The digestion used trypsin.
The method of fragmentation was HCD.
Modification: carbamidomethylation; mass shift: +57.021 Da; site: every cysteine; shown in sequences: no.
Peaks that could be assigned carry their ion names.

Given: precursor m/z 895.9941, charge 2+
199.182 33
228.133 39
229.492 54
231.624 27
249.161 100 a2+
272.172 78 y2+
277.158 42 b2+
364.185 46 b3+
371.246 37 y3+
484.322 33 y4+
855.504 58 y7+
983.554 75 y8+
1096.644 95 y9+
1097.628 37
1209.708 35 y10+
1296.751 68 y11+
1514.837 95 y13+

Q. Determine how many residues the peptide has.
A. 15 amino acid residues.

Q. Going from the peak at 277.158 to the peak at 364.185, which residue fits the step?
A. The peaks are 87.027 apart, matching serine (S) with residue mass 87.032.

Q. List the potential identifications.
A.
#1 YISMSILQEIEIVPR: 99%

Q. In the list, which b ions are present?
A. b2 and b3.